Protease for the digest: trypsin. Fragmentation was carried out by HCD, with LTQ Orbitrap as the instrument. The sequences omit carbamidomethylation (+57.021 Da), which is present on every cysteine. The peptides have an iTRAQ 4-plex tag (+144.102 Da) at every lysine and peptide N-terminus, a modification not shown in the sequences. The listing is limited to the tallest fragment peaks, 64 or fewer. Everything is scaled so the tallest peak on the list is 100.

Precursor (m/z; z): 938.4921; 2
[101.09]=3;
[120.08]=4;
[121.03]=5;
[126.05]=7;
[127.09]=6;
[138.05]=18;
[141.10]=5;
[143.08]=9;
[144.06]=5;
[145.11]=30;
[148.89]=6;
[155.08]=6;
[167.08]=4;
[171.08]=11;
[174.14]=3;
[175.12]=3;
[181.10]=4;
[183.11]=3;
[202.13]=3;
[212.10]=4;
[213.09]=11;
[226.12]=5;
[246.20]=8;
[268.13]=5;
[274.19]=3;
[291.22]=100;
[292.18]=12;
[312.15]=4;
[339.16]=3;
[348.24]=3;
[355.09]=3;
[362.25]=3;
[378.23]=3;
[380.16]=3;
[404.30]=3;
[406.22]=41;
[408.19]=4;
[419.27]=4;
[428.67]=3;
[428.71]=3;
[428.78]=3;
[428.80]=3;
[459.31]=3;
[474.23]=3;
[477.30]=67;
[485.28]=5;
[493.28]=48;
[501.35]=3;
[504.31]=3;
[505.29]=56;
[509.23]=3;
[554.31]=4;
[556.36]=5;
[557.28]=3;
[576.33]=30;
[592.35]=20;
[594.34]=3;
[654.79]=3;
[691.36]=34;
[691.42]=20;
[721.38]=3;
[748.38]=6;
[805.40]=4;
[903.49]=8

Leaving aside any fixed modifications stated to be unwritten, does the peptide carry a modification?
Yes, record deamidation on N5.

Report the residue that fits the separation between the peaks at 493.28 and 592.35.
A gap of 99.07 fits valine (V), residue mass 99.07.

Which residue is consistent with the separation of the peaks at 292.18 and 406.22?
Gap 114.04: asparagine (N), residue mass 114.04.

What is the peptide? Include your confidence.
FNVAN(deam)GGPAPDVVSDK
Match probability: 99%

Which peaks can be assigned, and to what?
120.08: imm. F, 127.09: int. GP-CO, 155.08: int. GP, 212.10: int. GGP, 213.09: int. PD, 274.19: y_1-NH3, 291.22: y_1, 292.18: b_1, 312.15: int. PDV, 378.23: a_2, 406.22: b_2, 477.30: a_3, 493.28: y_3, 505.29: b_3, 576.33: b_4, 592.35: y_4, 691.36: b_5, 691.42: y_5, 748.38: b_6, 805.40: b_7, 903.49: y_7